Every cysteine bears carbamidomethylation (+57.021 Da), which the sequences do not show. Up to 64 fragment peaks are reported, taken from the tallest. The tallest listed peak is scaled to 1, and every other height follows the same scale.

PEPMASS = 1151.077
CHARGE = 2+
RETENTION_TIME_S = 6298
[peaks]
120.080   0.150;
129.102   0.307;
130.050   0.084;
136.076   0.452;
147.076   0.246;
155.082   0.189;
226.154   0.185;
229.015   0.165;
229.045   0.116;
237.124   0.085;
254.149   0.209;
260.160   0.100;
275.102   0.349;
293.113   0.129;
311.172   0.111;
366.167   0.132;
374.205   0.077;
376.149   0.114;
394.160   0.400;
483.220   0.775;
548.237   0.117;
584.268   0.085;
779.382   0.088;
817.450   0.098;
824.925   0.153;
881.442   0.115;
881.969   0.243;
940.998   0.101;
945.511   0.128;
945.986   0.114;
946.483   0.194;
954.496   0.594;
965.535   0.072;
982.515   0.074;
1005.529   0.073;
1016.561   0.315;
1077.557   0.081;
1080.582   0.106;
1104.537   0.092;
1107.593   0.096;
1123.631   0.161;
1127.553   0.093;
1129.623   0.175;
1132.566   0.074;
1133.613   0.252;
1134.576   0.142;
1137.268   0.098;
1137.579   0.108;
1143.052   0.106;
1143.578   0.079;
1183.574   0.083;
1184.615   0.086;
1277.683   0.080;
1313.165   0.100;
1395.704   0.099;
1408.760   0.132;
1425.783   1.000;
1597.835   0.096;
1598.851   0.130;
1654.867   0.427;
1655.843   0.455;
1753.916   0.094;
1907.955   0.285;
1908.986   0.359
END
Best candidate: [Acetyl]-SYTPGVGGDPAQLAQRISSNIQ
Reliability: 0.99
Mods: acetylation on the N-terminus
Formula: C98H157N29O35
Matched intensity: 59%
Cleavages seen: 15 of 21
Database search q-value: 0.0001
Protein's organism: Homo sapiens
Neutral mass: 2300.139 Da
Fragment matches: 130.05 b1, 136.08 imm. Y, 147.08 y1, 155.08 internal-PG, 254.15 internal-PGV, 260.16 y2, 275.10 b2-H2O, 293.11 b2, 311.17 internal-PGVG, 366.17 a3, 374.21 y3, 376.15 b3-H2O, 394.16 b3, 483.22 internal-PGVGGD, 548.24 b5, 817.45 y7, 945.51 y8, 945.99 y19-NH3²⁺, 946.48 y19-NH3²⁺ 13C, 954.50 y19²⁺, 1016.56 y9, 1077.56 y21-H2O²⁺, 1129.62 y10, 1408.76 y13-NH3, 1425.78 y13, 1597.84 y15, 1598.85 y15 13C, 1654.87 y16, 1753.92 b17

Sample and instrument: Sampled organism(s): Homo sapiens. The sample: material: frontal cortex; clinical group: Alzheimer's disease. The digest was prepared with Lys-N. Mass spectrometer Orbitrap Eclipse, fragmentation HCD.